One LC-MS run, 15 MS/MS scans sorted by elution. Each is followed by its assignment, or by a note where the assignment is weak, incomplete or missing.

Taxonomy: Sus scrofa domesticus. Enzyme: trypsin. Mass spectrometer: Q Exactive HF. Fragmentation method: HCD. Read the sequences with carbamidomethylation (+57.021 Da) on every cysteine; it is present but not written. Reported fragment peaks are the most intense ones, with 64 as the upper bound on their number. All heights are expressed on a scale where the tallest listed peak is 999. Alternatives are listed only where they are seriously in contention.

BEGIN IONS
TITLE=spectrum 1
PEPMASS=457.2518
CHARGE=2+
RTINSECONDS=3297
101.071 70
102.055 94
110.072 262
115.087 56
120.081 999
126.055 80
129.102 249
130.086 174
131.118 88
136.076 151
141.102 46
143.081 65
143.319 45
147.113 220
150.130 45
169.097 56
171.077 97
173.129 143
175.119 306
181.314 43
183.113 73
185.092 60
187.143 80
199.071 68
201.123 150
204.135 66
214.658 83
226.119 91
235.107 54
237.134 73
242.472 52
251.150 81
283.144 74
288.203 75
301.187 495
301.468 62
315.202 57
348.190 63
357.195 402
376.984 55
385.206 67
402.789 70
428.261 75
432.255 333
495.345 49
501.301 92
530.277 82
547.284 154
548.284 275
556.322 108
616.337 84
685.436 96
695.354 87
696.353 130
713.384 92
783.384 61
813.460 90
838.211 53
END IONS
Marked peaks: {"147.11": "y1 +K", "204.14": "y2 +G", "301.19": "y3 +P", "501.30": "y5 +SI", "616.34": "y6 +D", "713.38": "y7 +P", "357.20": "y7^2+", "201.12": "b2 +LS", "129.10": "y1-18", "130.09": "y1-17", "696.35": "y7-17", "348.19": "y7-18^2+", "783.38": "y8-17", "183.11": "b2-18", "173.13": "a2"}
ID: LSPDSIPGK
Probability: 99%
Chemical formula: C40H68N10O14

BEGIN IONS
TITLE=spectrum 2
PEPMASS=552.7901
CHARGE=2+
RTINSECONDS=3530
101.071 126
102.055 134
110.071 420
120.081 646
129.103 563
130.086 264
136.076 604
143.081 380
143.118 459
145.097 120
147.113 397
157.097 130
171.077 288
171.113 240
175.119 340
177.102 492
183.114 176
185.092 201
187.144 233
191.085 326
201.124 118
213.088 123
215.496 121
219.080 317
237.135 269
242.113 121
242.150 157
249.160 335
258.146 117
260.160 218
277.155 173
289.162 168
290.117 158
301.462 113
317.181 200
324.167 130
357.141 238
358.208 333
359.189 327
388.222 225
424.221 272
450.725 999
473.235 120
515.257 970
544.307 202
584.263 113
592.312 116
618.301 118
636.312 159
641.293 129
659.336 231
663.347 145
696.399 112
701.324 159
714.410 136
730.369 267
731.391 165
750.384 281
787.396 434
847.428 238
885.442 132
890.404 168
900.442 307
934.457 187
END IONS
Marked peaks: {"147.11": "y1 +K", "592.31": "y5", "663.35": "y6 +A", "750.38": "y7 +S", "847.43": "y8 +P", "424.22": "y8^2+", "934.46": "y9 +S", "171.11": "b2 +AV", "258.15": "b3 +S", "129.10": "y1-18", "130.09": "y1-17", "143.12": "a2"}
ID: AVSPSASNMLK
Probability: 99%
Chemical formula: C46H81N13O16S

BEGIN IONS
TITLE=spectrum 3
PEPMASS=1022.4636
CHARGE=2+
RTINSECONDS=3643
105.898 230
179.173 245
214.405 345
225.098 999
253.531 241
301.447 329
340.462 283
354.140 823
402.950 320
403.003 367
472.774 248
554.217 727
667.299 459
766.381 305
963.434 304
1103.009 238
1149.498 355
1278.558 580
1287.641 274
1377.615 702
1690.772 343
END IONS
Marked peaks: {"963.43": "y7", "1149.50": "y9 +GE", "1278.56": "y10 +E", "1377.62": "y11 +V", "1690.77": "y14 +AEI", "225.10": "b2 +SH", "354.14": "b3 +E", "554.22": "b5 +AE", "667.30": "b6 +I", "766.38": "b7 +V"}
ID: SHEAEIVEGENHTYCIR
Probability: 90%
Chemical formula: C85H130N26O31S

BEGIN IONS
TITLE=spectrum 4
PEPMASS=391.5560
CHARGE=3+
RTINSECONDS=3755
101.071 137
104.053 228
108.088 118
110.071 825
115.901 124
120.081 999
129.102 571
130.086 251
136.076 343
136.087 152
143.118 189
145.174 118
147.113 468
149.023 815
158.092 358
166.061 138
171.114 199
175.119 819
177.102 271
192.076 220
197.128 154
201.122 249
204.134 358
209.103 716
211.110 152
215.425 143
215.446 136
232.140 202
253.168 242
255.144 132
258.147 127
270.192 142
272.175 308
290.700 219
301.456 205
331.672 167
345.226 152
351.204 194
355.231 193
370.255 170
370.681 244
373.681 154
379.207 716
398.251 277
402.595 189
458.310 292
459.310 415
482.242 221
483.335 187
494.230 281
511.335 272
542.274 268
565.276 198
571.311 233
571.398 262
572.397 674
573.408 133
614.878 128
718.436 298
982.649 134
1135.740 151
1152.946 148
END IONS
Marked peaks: {"175.12": "y1 +R", "232.14": "y2 +G", "379.21": "y3 +F", "565.28": "y5 +AD", "270.19": "b2 +LR", "398.25": "b3 +Q", "511.34": "b4 +L", "158.09": "y1-17", "253.17": "b2-17", "370.26": "a3", "101.07": "immonium Q", "120.08": "immonium F"}
ID: LRQLPADFGR
Probability: 99%
Chemical formula: C52H85N17O14

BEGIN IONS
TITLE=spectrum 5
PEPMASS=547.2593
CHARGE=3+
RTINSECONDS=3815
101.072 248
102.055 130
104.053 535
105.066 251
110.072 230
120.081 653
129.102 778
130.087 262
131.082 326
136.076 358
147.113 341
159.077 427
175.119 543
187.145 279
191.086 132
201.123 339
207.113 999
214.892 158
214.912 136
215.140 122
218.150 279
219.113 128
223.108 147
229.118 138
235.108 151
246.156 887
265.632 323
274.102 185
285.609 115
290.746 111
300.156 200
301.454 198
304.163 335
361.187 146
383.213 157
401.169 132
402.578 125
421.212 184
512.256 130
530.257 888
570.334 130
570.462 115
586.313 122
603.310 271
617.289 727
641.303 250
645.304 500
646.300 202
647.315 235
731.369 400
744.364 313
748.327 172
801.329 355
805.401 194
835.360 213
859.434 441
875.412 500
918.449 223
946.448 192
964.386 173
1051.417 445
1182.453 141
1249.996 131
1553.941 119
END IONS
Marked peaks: {"175.12": "y1 +R", "304.16": "y2 +E", "530.26": "y4 +PE", "265.63": "y4^2+", "617.29": "y5 +S", "748.33": "y6 +M", "835.36": "y7 +S", "805.40": "b7", "875.41": "b8-17", "102.06": "immonium E", "104.05": "immonium M", "120.08": "immonium F"}
ID: KFLEESASMSPEER
Probability: 90%
Chemical formula: C69H110N18O26S

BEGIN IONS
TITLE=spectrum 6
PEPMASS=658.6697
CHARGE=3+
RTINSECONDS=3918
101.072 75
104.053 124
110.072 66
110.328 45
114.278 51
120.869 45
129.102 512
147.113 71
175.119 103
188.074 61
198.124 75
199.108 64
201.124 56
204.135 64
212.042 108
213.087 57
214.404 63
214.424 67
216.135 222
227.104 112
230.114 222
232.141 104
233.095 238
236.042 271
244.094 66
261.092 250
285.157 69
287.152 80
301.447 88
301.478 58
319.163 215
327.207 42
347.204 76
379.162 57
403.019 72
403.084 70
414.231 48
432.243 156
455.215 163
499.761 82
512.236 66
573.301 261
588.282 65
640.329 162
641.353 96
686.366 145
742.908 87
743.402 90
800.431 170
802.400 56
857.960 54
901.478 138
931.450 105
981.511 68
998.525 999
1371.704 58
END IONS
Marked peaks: {"175.12": "y1 +R", "347.20": "y3 +TA", "573.30": "y5 +PE", "287.15": "y5^2+", "743.40": "y7 +GL", "800.43": "y8 +G", "901.48": "y9 +T", "998.53": "y10 +P", "499.76": "y10^2+", "1371.70": "y14", "686.37": "y14^2+", "742.91": "y15^2+ +L", "261.09": "b2 +ME", "230.11": "y4-17^2+", "981.51": "y10-17", "233.10": "a2", "198.12": "internal-SK-18", "199.11": "internal-PT", "201.12": "internal-LS", "216.14": "internal-SK", "227.10": "internal-PE", "101.07": "immonium Q", "104.05": "immonium M"}
ID: METQLSASKPTGGLPETAR
Probability: 99%
Chemical formula: C82H140N24O30S

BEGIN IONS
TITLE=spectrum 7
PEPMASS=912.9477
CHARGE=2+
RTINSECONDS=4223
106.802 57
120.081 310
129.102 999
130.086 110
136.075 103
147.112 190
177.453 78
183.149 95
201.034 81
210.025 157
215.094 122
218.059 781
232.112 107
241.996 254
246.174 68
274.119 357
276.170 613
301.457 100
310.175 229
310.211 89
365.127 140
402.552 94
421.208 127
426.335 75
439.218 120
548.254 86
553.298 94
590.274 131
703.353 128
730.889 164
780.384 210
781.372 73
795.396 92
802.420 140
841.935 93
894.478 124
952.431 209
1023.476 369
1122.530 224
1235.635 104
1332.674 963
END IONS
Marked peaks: {"147.11": "y1 +K", "310.18": "y2 +Y", "439.22": "y3 +E", "780.38": "y6 +QNV", "952.43": "y8 +GD", "1023.48": "y9 +A", "1122.53": "y10 +V", "1235.64": "y11 +I", "1332.67": "y12 +P", "730.89": "y13^2+ +K", "218.06": "b2 +GC", "365.13": "b3 +F", "590.27": "b5 +KP", "703.35": "b6 +I", "802.42": "b7 +V", "129.10": "y1-18", "130.09": "y1-17", "421.21": "y3-18", "276.17": "internal-FK", "310.21": "internal-PIV", "553.30": "internal-PIVAGD", "120.08": "immonium F", "136.08": "immonium Y"}
ID: GCFKPIVAGDQNVEYK
Probability: 99%
Chemical formula: C81H125N21O25S

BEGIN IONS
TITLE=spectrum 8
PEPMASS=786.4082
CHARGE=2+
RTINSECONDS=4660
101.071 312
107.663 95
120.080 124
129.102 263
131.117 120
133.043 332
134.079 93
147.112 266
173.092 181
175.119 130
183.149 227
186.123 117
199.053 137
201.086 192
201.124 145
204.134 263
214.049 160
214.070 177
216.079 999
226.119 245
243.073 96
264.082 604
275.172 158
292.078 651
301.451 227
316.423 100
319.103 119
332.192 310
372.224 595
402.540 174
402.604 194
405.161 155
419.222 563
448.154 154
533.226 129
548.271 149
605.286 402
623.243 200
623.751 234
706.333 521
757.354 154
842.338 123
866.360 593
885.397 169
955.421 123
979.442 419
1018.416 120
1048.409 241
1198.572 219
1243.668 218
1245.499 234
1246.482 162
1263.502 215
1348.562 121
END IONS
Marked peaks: {"147.11": "y1 +K", "275.17": "y2 +Q", "372.22": "y3 +P", "1243.67": "y11", "201.09": "b2 +AE", "885.40": "b8", "129.10": "y1-18", "173.09": "a2", "101.07": "immonium Q"}
ID: AEQPISQMTTLPQK
Probability: 90%
Chemical formula: C67H114N18O23S

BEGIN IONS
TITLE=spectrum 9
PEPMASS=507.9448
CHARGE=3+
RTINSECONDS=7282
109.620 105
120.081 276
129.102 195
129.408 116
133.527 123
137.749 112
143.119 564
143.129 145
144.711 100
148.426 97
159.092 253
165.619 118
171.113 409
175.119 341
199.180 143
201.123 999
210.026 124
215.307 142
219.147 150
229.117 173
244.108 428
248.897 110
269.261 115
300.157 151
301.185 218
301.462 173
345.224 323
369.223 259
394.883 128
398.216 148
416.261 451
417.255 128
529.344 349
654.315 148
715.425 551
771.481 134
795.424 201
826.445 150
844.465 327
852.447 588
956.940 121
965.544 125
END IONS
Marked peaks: {"175.12": "y1 +R", "795.42": "y6", "398.22": "y6^2+", "852.45": "y7 +G", "965.54": "y8 +I", "229.12": "b2 +DI", "300.16": "b3 +A", "201.12": "a2"}
ID: DIASGLIGPLIHCR
Probability: 90%
Chemical formula: C66H112N20O19S

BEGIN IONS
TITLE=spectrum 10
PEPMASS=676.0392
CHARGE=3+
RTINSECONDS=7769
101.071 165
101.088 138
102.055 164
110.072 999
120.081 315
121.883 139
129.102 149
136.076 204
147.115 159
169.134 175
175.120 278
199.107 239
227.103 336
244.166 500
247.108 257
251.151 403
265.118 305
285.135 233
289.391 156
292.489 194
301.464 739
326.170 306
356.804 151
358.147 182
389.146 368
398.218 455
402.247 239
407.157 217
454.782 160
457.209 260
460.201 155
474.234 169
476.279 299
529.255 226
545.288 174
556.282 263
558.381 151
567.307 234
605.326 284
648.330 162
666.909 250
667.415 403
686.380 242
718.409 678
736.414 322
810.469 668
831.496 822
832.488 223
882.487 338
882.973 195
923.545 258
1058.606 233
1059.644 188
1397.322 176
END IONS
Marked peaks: {"147.12": "y1 +K", "244.17": "y2 +P", "810.47": "y7", "923.55": "y8 +L", "686.38": "y12^2+", "326.17": "b3 +VPE", "457.21": "b4 +M", "556.28": "b5 +V", "129.10": "y1-18", "882.97": "b16-18^2+", "169.13": "a2", "101.07": "immonium Q", "102.06": "immonium E", "110.07": "immonium H"}
ID: VPEMVVPDVHLPEVQLPK
Probability: 90%
Chemical formula: C93H152N22O26S

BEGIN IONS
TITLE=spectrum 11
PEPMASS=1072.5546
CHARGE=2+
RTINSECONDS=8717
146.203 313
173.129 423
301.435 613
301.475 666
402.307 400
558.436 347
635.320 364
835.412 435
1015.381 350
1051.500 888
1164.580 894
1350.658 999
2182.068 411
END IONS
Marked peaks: {"635.32": "y5", "1051.50": "y9", "1164.58": "y10 +I", "1350.66": "y11 +W", "173.13": "a2"}
ID: TVPAPTNLWISEVTPESFR
Probability: 60%
Also possible: something unlisted (40%)

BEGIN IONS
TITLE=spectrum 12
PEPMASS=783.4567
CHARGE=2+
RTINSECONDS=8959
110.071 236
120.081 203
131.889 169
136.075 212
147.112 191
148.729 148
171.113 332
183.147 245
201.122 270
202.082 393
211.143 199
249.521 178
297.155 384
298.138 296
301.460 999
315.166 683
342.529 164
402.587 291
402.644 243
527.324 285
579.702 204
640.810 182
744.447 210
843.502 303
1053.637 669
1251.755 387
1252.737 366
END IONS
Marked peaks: {"147.11": "y1 +K", "744.45": "y6", "843.50": "y7 +V", "1053.64": "y9 +PI", "527.32": "y9^2+", "1251.76": "y11 +PT", "202.08": "b2 +NS", "315.17": "b3 +L", "201.12": "y2-17", "297.16": "b3-18", "298.14": "b3-17", "183.15": "internal-LP-28", "211.14": "internal-LP"}
ID: NSLPTPIVNWLIAK
Probability: 90%
Chemical formula: C74H120N18O19

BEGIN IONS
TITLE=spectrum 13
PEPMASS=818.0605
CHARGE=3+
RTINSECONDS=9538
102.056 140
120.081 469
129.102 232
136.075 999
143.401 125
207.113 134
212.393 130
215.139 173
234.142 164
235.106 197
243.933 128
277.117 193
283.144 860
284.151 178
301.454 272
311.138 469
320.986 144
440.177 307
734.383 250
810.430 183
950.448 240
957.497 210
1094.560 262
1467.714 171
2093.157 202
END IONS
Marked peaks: {"234.14": "y2 +SK", "810.43": "y7", "957.50": "y8 +F", "1094.56": "y9 +H", "734.38": "y12^2+ +PYI", "950.45": "y16^2+", "311.14": "b2 +YF", "440.18": "b3 +E", "129.10": "y1-18", "283.14": "a2", "215.14": "internal-IT", "277.12": "internal-FE", "102.06": "immonium E", "120.08": "immonium F", "136.08": "immonium Y"}
ID: YFEITDESPYIHFLNTFTSK
Probability: 90%
Chemical formula: C116H162N24O35

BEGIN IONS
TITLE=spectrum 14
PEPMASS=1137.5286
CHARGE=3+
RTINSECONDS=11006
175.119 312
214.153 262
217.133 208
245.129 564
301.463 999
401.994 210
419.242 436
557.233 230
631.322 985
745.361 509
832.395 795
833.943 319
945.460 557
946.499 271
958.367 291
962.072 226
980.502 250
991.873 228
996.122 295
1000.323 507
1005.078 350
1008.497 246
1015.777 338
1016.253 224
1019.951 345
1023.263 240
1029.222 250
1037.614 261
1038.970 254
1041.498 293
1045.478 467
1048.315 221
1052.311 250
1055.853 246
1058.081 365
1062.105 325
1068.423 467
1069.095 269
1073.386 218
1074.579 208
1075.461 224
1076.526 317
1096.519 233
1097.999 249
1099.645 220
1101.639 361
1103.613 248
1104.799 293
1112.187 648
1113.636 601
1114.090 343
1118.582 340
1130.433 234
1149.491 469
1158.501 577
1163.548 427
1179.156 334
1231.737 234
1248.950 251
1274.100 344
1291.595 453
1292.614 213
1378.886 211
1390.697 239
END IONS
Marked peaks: {"175.12": "y1 +R", "419.24": "y3 +LM", "631.32": "y5 +PD", "745.36": "y6 +N", "832.40": "y7 +S", "1076.53": "y9 +ML", "1163.55": "y10 +S", "1291.60": "y11 +Q", "1390.70": "y12 +V", "557.23": "b5-17", "214.15": "a2"}
ID: QLMSNPEMMVQIMENPFVQSMLSNPDLMR
Probability: 90%
Chemical formula: C144H236N38O45S6

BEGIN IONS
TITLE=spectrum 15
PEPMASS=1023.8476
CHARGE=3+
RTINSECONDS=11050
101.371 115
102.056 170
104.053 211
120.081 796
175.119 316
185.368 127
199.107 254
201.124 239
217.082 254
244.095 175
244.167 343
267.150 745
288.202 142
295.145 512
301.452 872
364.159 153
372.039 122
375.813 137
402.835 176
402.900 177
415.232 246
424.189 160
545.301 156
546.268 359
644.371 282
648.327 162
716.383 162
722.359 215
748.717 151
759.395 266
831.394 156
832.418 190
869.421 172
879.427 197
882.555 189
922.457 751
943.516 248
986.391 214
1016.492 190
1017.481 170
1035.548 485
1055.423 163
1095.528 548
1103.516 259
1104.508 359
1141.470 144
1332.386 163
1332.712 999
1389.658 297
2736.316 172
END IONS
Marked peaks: {"175.12": "y1 +R", "288.20": "y2 +L", "545.30": "y4 +QE", "644.37": "y5 +V", "759.40": "y6 +D", "922.46": "y7 +Y", "1035.55": "y8 +L", "1332.71": "y11 +PTV", "217.08": "b2 +SE", "102.06": "immonium E", "104.05": "immonium M", "120.08": "immonium F"}
ID: SELSGNFEQVILGMMTPTVLYDVQELR
Probability: 90%
Chemical formula: C135H217N33O44S2